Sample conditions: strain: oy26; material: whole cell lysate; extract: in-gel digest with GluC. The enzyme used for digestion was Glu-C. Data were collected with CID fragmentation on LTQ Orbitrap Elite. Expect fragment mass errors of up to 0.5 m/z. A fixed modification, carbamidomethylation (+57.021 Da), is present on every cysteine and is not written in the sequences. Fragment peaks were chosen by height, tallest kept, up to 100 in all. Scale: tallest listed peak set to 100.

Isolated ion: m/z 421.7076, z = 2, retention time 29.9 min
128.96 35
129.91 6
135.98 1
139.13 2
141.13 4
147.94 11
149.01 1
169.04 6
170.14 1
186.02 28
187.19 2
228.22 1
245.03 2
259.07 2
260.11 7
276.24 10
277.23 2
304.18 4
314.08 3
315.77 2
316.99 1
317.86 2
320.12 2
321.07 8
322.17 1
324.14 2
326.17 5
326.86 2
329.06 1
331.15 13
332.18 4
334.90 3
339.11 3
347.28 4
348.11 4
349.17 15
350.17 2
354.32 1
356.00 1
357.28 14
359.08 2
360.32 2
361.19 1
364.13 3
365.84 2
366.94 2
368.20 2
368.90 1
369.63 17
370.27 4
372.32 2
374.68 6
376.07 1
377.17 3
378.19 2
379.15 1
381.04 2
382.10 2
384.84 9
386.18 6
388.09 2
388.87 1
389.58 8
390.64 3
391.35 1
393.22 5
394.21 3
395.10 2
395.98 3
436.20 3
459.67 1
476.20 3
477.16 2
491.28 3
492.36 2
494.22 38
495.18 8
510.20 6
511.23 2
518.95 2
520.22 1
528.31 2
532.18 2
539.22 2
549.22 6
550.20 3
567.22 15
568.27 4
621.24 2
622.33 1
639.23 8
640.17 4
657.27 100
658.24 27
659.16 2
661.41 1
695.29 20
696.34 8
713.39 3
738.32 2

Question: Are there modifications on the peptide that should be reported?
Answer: No modification to report.

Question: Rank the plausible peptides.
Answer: GKYSMKE 0.99

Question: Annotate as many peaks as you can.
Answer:
147.94 → y1
169.04 → b2-NH3
186.02 → b2
276.24 → y2
321.07 → a3
331.15 → b3-H2O
349.17 → b3
350.17 → b3+i
436.20 → b4
476.20 → y4-H2O
494.22 → y4
495.18 → y4+i
549.22 → b5-H2O
567.22 → b5
568.27 → b5+i
639.23 → y5-H2O
657.27 → y5
658.24 → y5+i
695.29 → b6
696.34 → b6+i